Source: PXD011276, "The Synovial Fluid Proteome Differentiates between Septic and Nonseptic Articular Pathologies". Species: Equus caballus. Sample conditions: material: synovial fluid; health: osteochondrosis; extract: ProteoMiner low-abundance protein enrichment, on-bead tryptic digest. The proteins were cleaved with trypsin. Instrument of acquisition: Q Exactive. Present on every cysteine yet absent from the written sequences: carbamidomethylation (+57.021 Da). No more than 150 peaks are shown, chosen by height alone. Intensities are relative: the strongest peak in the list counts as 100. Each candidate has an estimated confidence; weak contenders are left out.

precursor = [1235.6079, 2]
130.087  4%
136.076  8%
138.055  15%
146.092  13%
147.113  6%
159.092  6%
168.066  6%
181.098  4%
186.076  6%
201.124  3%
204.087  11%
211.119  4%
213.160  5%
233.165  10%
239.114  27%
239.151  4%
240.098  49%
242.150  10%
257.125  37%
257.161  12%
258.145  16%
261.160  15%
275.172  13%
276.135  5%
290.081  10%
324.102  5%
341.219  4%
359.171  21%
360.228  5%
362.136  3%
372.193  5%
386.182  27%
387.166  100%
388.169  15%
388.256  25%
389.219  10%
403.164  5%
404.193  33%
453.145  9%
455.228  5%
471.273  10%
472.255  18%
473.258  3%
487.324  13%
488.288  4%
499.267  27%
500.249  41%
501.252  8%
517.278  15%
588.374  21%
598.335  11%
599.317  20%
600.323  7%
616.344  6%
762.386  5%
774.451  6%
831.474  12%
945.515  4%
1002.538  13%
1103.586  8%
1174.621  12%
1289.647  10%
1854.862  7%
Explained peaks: 130.09 = y1-NH3+ | 136.08 = imm(Y) | 147.11 = y1+ | 159.09 = imm(W) | 201.12 = int(TV) | 213.16 = int(LV) | 233.17 = int(FL-CO) | 239.11 = b2-H2O+ | 240.10 = b2-NH3+ | 242.15 = int(LQ) | 257.13 = b2+ | 257.16 = y2-H2O+ | 258.15 = y2-NH3+ | 261.16 = int(FL) | 275.17 = y2+ | 276.14 = int(QF) | 290.08 = int(CE) | 324.10 = int(YC) | 341.22 = int(VLQ) | 360.23 = int(FLV) | 386.18 = b3-H2O+ | 387.17 = b3-NH3+ | 388.17 = b3-NH3+ isotope | 388.26 = y3+ | 389.22 = int(QFL) | 403.16 = int(CEI) | 404.19 = b3+ | 453.15 = int(YCE) | 487.32 = y4+ | 488.29 = int(QFLV) | 499.27 = b4-H2O+ | 500.25 = b4-NH3+ | 501.25 = b4-NH3+ isotope | 517.28 = b4+ | 588.37 = y5+ | 598.34 = b5-H2O+ | 599.32 = b5-NH3+ | 600.32 = b5-NH3+ isotope | 616.34 = b5+ | 762.39 = b6-NH3+ | 774.45 = y6+ | 831.47 = y7+ | 945.52 = y8+ | 1002.54 = y9+ | 1103.59 = y10+ | 1174.62 = y11+ | 1289.65 = y12+ | 1854.86 = y16+
Shortlist:
* QQFLVYCEIDATGNGWTVLQK [very high, 99%]
Mods: only the fixed ones
Molecular formula: C111H168N28O34S
Theoretical neutral mass: 2469.1998 Da
Intensity explained: 85%
Precursor neutral mass: 2469.201 Da
Order not shown by the fragments: Y6-I9